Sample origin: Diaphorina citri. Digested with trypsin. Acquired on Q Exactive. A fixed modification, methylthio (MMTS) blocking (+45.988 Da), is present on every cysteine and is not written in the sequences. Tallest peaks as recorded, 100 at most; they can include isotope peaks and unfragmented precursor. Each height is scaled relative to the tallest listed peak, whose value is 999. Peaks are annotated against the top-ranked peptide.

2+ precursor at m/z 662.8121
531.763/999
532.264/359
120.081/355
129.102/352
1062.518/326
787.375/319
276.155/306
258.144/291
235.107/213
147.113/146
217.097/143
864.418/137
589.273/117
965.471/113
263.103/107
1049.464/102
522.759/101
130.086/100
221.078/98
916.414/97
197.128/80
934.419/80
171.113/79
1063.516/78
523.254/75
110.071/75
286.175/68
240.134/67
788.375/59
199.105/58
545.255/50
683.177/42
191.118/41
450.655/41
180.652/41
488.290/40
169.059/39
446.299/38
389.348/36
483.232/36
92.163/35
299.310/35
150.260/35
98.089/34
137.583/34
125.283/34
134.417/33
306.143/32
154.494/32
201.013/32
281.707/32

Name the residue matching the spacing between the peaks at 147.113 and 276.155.
The spacing of 129.042 matches glutamate (E), whose residue mass is 129.043.

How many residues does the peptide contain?
The peptide is 11 residues long.

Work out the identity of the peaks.
147.113 → y1
276.155 → y2
545.255 → y5
864.418 → y7
965.471 → y8
483.232 → y8++
1062.518 → y9
531.763 → y9++
589.273 → y10++
263.103 → b2
1049.464 → b9
129.102 → y1-H2O
130.086 → y1-NH3
258.144 → y2-H2O
522.759 → y9-H2O++
235.107 → a2
171.113 → internal PT-CO
199.105 → internal PT
120.081 → imm. F
532.264 → y9++ M+1
1063.516 → y9 M+1

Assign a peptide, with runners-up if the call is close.
FDPTYRPGDEK, probability 99%

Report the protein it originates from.
Uncharacterized protein LOC103515486 (LOC103515486, A0A1S3DC36), residues 76 to 86.